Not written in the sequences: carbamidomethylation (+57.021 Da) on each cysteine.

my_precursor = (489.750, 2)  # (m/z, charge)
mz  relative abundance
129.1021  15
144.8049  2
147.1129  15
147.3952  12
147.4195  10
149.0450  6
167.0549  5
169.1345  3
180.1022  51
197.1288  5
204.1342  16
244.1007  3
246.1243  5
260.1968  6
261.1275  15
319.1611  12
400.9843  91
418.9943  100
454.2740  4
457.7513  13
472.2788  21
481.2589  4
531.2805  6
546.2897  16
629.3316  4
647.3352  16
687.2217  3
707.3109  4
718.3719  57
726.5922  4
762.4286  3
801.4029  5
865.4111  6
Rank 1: LM[Oxidation]ATGGIDGK
Assignment confidence: near certain
Alternatives: none in contention
Molecular formula: C40H71N11O15S | Calculated mass: 977.4852 Da | Backbone bonds with an ion: 7 of 9 | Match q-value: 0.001 | Residues whose order the peaks leave open: G5-I7
Peak identities: 147.1129 is y1, 204.1342 is y2, 319.1611 is y3, 546.2897 is y6, 647.3352 is y7, 718.3719 is y8, 865.4111 is y9, 261.1275 is b2, 129.1021 is y1-18, 629.3316 is y7-18, 197.1288 is b2-64, 457.7513 is precursor-64^2

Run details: The study covers Spodoptera frugiperda and Trichoplusia ni. Proteins were digested with trypsin. Charge deconvolution was applied to those fragments whose charge was readable.